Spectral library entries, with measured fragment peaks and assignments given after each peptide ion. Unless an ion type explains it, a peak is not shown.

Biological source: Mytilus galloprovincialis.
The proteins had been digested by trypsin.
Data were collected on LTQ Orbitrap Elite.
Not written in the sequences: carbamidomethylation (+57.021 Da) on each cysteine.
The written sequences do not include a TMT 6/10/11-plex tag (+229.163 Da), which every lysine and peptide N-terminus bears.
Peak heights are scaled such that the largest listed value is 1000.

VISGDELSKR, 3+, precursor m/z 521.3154
-----
1233.686	272 [y(9)]
1120.615	676 [y(8)]
861.535	81 [y(5)]
830.444	575 [b(6)]
802.448	121 [a(6)]
701.400	832 [b(5)]
602.382	296 [y(3)-NH3]
586.373	118 [b(4)]
529.354	130 [b(3)]
515.349	181 [y(2)-NH3]
442.321	145 [b(2)]
329.238	455 [b(1)]
301.243	168 [a(1)]
230.170	1000 [whole tag]
175.119	344 [y(1)]
102.055	142 [Imm-E]
-----
Posterior probability: 0.99

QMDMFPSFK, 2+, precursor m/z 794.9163
-----
1231.590	154 [y(8)]
1100.571	100 [y(7)]
882.405	284 [b(5)]
854.502	60 [y(5)]
854.409	164 [a(5)]
735.336	477 [b(4)]
707.430	696 [y(4)]
707.342	67 [a(4)]
610.377	94 [y(3)]
604.297	953 [b(3)]
523.346	150 [y(2)]
489.272	124 [b(2)]
376.276	259 [y(1)]
358.230	247 [b(1)]
330.234	165 [a(1)]
230.171	1000 [whole tag]
120.081	145 [Imm-F]
-----
Posterior probability: 0.99

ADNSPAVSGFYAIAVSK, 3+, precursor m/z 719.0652
-----
1175.584	345 [b(10)]
1028.528	902 [b(9)]
971.498	238 [b(8)]
884.463	280 [b(7)]
785.398	1000 [b(6)]
757.402	183 [a(6)]
746.494	312 [y(5)]
633.414	516 [y(4)]
617.309	374 [b(4)]
562.375	524 [y(3)]
463.310	520 [y(2)]
136.076	280 [Imm-Y]
120.081	635 [Imm-F]
-----
Posterior probability: 0.99

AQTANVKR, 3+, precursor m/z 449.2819
-----
917.574	324 [y(6)]
900.552	189 [y(6)-NH3]
816.524	178 [y(5)]
814.459	172 [b(6)]
799.498	132 [y(5)-NH3]
728.461	341 [y(4)-NH3]
715.395	615 [b(5)]
614.418	247 [y(3)-NH3]
601.350	484 [b(4)]
573.355	120 [a(4)]
530.313	454 [b(3)]
515.351	397 [y(2)-NH3]
512.305	161 [b(3)-H2O]
502.317	109 [a(3)]
429.266	686 [b(2)]
301.207	414 [b(1)]
273.212	159 [a(1)]
230.170	1000 [whole tag]
175.119	794 [y(1)]
158.092	138 [y(1)-NH3]
101.070	116 [Imm-Q]
-----
Posterior probability: 0.99

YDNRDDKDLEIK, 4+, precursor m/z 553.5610
-----
1008.459	107 [b(6)]
731.486	501 [y(4)]
618.403	243 [y(3)]
508.261	954 [b(2)]
489.360	352 [y(2)]
393.234	78 [b(1)]
376.276	557 [y(1)]
230.170	1000 [whole tag]
136.076	308 [Imm-Y]
102.055	86 [Imm-E]
-----
Posterior probability: 0.99

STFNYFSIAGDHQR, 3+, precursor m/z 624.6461
-----
1076.520	55 [b(7)]
1058.508	96 [b(7)-H2O]
1030.501	97 [y(9)]
989.489	42 [b(6)]
883.437	315 [y(8)]
842.423	350 [b(5)]
814.429	221 [a(5)]
796.405	115 [y(7)]
683.322	408 [y(6)]
679.360	1000 [b(4)]
666.294	49 [y(6)-NH3]
651.365	180 [a(4)]
612.284	194 [y(5)]
565.317	271 [b(3)]
537.324	83 [a(3)]
440.236	297 [y(3)]
423.210	45 [y(3)-NH3]
418.250	231 [b(2)]
390.255	48 [a(2)]
317.202	37 [b(1)]
303.177	40 [y(2)]
286.151	41 [y(2)-NH3]
230.170	220 [whole tag]
175.119	129 [y(1)]
136.075	503 [Imm-Y]
120.081	582 [Imm-F]
110.071	149 [Imm-H]
-----
Posterior probability: 0.99